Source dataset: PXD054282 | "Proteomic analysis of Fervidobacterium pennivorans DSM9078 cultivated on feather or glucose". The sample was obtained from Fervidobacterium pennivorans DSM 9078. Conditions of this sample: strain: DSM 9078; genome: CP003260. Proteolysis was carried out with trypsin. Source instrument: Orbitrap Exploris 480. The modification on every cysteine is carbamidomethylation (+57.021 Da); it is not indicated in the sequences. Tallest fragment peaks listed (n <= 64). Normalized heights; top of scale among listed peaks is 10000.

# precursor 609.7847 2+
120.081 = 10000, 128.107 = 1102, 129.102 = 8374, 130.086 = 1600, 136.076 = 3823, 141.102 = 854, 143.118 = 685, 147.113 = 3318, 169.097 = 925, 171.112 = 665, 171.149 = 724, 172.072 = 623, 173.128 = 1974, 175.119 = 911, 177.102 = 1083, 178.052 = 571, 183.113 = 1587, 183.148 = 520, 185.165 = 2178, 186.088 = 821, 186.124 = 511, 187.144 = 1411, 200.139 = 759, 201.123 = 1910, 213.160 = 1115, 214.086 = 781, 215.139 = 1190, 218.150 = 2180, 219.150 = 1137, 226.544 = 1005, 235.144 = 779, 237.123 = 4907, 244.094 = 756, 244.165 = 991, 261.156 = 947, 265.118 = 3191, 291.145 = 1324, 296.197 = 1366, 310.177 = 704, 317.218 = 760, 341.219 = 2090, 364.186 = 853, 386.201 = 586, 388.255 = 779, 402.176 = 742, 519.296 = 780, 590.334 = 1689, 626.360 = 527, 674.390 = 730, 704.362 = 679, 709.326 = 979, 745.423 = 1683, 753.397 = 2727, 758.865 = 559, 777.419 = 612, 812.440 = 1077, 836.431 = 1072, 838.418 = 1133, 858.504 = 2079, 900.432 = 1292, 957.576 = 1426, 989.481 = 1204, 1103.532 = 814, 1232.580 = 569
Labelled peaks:
| m/z | ion |
|---|---|
| 147.113 | y(1) +K |
| 218.150 | y(2) +A |
| 317.218 | y(3) +V |
| 388.255 | y(4) +A |
| 519.296 | y(5) +M |
| 590.334 | y(6) +A |
| 753.397 | y(7) +Y |
| 900.432 | y(8) +M(+15.99) |
| 172.072 | b(3) +GGG |
| 129.102 | y(1)-18 |
| 130.086 | y(1)-17 |
| 200.139 | y(2)-18 |
| 201.123 | y(2)-17 |
| 836.431 | y(8)-64 |
| 402.176 | b(5)-64 |
| 120.081 | immonium F |
| 136.076 | immonium Y |
What it could be:
1. GGGFM(+15.99)YAMAVAK	0.99
Elemental formula: C54H83N13O15S2; Calculated mass: 1217.5573 Da; Intensity explained: 44%; Protein match: Zn-dependent protease-like protein (Ferpe_1908, H9UEL4); Species: Fervidobacterium pennivorans; Neutral mass: 1217.555 Da; Cleavage: one end was not made by the enzyme; Order taken from the database: none